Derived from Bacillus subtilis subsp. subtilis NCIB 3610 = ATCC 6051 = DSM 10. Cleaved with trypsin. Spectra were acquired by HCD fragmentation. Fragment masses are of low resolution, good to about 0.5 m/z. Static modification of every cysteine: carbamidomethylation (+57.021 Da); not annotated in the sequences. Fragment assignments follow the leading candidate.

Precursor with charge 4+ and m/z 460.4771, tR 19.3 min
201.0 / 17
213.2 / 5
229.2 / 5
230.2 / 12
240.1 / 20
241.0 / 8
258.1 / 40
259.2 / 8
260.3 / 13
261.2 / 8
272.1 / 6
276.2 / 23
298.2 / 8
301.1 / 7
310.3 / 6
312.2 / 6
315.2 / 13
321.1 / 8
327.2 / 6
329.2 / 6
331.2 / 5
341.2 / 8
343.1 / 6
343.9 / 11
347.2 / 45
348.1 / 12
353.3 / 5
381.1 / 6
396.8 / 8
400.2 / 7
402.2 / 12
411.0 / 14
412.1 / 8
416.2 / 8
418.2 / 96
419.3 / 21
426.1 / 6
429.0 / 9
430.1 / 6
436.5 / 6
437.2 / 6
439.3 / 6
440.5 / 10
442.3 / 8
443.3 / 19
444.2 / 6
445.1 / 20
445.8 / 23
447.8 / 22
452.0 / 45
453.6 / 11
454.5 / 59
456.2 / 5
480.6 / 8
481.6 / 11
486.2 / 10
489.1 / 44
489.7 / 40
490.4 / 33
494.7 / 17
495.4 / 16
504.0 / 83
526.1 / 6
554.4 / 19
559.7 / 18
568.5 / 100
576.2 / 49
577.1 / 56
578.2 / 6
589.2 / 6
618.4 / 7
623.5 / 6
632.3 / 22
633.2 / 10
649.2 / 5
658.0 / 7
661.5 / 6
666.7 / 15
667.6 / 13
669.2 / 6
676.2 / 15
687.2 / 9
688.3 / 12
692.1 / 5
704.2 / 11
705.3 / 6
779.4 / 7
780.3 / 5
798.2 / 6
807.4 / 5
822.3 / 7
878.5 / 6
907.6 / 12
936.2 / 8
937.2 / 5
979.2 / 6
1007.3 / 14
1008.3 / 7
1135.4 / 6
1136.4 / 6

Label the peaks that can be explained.
276.2 → y2
347.2 → y3
418.2 → y4
489.1 → y5
576.2 → y6
704.2 → y7
315.2 → b3
411.0 → b7^2+
907.6 → b8
454.5 → b8^2+
504.0 → b9^2+
1135.4 → b10
568.5 → b10^2+
632.3 → b11^2+
676.2 → b12^2+
400.2 → y4-H2O
687.2 → y7-NH3
298.2 → b3-NH3
494.7 → b9-H2O^2+
666.7 → b12-H2O^2+
419.3 → y4 iso1
705.3 → y7 iso1

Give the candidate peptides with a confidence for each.
KADADRYSVEQSAAAEK (prob. 99%)

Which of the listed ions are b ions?
b3, b7, b8, b9, b10, b11 and b12.

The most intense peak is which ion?
The identity of the m/z 568.5 peak is b10^2+: the first 10 residues (KADADRYSVE), charge 2+.

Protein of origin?
Flotillin-like protein FloT (floT, O32076), residues 321 to 337.